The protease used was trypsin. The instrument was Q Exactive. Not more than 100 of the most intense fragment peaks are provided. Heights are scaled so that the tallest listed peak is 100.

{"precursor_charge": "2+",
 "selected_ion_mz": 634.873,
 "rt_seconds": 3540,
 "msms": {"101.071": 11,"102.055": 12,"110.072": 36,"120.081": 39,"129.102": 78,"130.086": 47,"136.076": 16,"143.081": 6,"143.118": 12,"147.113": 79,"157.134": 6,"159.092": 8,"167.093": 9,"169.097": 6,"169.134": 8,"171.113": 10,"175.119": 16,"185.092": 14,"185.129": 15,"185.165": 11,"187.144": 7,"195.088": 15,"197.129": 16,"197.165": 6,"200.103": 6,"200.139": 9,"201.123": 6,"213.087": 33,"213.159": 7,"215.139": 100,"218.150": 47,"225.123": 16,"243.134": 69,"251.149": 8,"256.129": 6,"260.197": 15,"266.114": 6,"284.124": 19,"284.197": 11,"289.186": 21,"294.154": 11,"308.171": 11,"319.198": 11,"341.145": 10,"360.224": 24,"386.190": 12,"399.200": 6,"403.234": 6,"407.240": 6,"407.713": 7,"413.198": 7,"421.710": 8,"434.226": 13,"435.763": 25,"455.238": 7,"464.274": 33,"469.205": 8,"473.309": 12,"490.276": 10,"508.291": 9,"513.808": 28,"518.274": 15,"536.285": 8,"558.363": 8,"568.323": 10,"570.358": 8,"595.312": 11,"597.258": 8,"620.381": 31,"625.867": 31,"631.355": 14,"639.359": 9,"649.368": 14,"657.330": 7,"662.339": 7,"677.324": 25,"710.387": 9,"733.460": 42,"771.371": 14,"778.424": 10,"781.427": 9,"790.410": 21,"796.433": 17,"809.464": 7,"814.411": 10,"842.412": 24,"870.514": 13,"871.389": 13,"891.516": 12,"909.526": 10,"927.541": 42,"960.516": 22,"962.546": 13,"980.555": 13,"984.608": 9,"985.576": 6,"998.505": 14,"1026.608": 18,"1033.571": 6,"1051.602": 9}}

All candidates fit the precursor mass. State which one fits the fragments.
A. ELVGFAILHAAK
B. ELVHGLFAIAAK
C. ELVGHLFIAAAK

Candidate C, ELVGHLFIAAAK.

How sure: 0.99
Interpreted peaks: a1 (102.055) | imm. H (110.072) | imm. F (120.081) | y1-18 (129.102) | y1-17 (130.086) | internal AA (143.081) | y1 (147.113) | internal IA-28 (157.134) | internal GH-28 (167.093) | internal IA (185.129) | internal LV-28 (185.165) | internal GH (195.088) | y2-18 (200.139) | y2-17 (201.123) | internal LV (213.159) | a2 (215.139) | y2 (218.150) | b2-18 (225.123) | b2 (243.134) | internal HL (251.149) | y3 (289.186) | internal VGH (294.154) | internal GHL (308.171) | y4 (360.224) | internal FIAA (403.234) | internal LVGH (407.240) | y8^2 (435.763) | internal GHLF (455.238) | y9^2 (464.274) | y5 (473.309) | a5 (508.291) | y10^2 (513.808) | b5-18 (518.274) | b5 (536.285) | y6 (620.381) | prec-18^2 (625.867) | b6-18 (631.355) | b6 (649.368) | y7 (733.460) | b7-18 (778.424) | b7 (796.433) | y8 (870.514) | b8-18 (891.516) | b8 (909.526) | y9 (927.541) | b9-18 (962.546) | b9 (980.555) | y10 (1026.608) | b10 (1051.602)